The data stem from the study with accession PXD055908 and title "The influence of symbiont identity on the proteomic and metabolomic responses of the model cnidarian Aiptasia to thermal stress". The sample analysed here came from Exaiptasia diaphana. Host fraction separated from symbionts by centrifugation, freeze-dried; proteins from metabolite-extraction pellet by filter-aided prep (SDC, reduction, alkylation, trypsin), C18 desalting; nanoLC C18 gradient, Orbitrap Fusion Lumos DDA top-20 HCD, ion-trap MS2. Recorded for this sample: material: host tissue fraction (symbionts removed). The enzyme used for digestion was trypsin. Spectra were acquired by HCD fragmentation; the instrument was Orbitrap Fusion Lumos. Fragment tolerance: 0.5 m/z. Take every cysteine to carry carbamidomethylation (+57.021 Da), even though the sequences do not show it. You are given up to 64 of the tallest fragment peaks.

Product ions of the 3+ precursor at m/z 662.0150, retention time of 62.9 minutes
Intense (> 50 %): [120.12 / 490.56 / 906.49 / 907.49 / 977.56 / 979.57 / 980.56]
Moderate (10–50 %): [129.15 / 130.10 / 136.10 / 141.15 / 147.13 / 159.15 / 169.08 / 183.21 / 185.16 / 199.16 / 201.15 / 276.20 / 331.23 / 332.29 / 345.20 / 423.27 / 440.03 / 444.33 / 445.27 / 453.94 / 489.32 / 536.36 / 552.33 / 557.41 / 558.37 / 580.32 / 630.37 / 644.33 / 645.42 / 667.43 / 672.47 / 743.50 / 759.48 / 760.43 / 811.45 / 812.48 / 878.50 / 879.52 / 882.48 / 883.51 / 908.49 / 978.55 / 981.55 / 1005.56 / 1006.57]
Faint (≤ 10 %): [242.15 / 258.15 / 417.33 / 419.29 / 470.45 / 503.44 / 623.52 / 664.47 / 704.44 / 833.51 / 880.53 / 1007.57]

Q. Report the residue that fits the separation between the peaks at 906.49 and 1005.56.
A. The match is valine (V): gap 99.07, residue mass 99.07.

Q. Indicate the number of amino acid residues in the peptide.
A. 17 residues long.

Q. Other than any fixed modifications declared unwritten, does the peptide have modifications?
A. Modifications to report: none.

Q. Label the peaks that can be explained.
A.
y1: 147.13
y2: 276.20
y3: 423.27
y4: 536.36
y5: 664.47
y6: 811.45
y7: 882.48
y8: 979.57
y8^2+: 490.56
b3: 419.29
b7: 759.48
b8: 906.49
b8^2+: 453.94
b9: 1005.56
b9^2+: 503.44
y1-H2O: 129.15
y2-H2O: 258.15
immonium F: 120.12
immonium Y: 136.10
b7 isotope: 760.43
y6 isotope: 812.48
y7 isotope: 883.51
b8 isotope: 907.49
y8 isotope: 980.56
b9 isotope: 1006.57

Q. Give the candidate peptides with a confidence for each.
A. YVRPGEGFVPAFQLFEK
ID confidence: high
Other possibilities: none

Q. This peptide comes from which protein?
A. Glutathione peroxidase (A0A913XFZ4), residues 118 to 134.

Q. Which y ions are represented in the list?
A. y1, y2, y3, y4, y5, y6, y7 and y8.

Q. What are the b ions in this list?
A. b3, b7, b8 and b9.

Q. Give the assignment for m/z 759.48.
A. What appears at m/z 759.48 is b7, namely the first 7 residues (YVRPGEG), charge 1+.